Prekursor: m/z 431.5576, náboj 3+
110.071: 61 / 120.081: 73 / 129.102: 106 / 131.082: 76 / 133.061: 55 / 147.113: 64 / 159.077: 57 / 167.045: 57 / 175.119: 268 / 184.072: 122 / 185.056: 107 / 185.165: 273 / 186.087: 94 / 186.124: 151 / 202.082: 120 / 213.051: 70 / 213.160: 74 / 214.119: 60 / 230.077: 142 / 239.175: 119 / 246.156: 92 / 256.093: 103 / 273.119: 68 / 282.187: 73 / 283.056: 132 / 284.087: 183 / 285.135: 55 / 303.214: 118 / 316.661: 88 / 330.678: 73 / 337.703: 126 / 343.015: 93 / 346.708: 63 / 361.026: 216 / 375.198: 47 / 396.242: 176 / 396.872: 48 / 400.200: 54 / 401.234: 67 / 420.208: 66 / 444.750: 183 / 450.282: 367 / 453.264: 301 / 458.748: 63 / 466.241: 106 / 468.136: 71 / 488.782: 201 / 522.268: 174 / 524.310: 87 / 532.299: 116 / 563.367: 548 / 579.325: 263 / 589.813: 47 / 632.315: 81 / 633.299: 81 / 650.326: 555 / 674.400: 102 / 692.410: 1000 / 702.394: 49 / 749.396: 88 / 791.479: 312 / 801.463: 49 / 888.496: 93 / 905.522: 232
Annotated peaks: 175.119 (y1+), 303.214 (y2+), 450.282 (y3+), 563.367 (y4+), 282.187 (y4++), 692.410 (y5+), 346.708 (y5++), 791.479 (y6+), 396.242 (y6++), 905.522 (y7+), 453.264 (y7++), 488.782 (y8++), 532.299 (y9++), 589.813 (y10++), 230.077 (b2+), 674.400 (y5-H2O+), 337.703 (y5-H2O++), 888.496 (y7-NH3+), 444.750 (y7-NH3++), 213.051 (b2-NH3+), 202.082 (a2+), 131.082 (internal SA-CO), 159.077 (internal SA), 186.087 (internal AN), 186.124 (internal NV-CO), 214.119 (internal NV), 273.119 (internal SAN), 120.081 (immonium F)
Possible peptides:
1) NDSANVELFKR, 99%
Modified residues: none
Cleavages seen: 10 of 10
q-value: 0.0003
Protein: Condensin complex subunit 1 (YCS4, Q06156)
Protein positions: 149-159
Protein's organism: Saccharomyces cerevisiae
Observed mass: 1291.651 Da

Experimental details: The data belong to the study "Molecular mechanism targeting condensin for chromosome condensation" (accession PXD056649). The origin of the sample is Saccharomyces cerevisiae. Conditions of this sample: material: recombinant full-length Sgo1 with condensin holo-complex; treatment: BS3 crosslinking; extract: gel band, GluC then trypsin digest. Enzyme: trypsin. Data acquired on Orbitrap Fusion Lumos.